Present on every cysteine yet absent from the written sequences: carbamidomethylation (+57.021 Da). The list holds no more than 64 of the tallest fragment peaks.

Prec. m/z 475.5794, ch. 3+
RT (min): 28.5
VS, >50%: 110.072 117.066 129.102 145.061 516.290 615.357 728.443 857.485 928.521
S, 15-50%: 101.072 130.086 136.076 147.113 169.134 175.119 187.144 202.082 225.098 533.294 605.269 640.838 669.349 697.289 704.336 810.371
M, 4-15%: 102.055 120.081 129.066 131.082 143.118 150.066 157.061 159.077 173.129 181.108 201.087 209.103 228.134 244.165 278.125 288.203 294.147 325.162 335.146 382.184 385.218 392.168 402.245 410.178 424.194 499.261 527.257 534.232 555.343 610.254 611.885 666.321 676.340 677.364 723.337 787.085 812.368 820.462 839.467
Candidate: SGGASHAELVNNLR
Conf.: 0.99
Share of listed intensity explained: 66% | Cleavages seen: 12 of 13 | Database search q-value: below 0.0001 | Source protein: Protein-L-isoaspartate(D-aspartate) O-methyltransferase (pcmt, A0A8C4GEX7) | Position in protein: 67-80 | Measured neutral mass: 1423.716 Da | Order taken from the database: A4-S5
Interpreted peaks: 101.072 is GA-CO internal | 102.055 is imm E | 110.072 is imm H | 117.066 is a2 | 129.066 is GA internal | 131.082 is AS-CO internal | 145.061 is b2 | 159.077 is AS internal | 175.119 is y1 | 181.108 is HA-CO internal | 201.087 is AE internal | 202.082 is b3 | 209.103 is HA internal | 225.098 is SH internal | 228.134 is NL internal | 288.203 is y2 | 385.218 is y3-NH3 | 402.245 is y3 | 499.261 is y4-NH3 | 516.290 is y4 | 533.294 is y9^2 | 615.357 is y5 | 640.838 is y12^2 | 669.349 is y13^2 | 697.289 is b8 | 728.443 is y6 | 810.371 is b9 | 839.467 is y7-H2O | 857.485 is y7 | 928.521 is y8

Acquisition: The material is from Dicentrarchus labrax. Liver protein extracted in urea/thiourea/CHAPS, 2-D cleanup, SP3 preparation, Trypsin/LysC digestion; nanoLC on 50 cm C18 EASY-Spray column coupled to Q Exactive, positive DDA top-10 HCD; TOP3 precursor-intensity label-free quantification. Experimental condition: material: liver; time: 85 days of feeding. Protease used: trypsin. Note that the instrument was Q Exactive.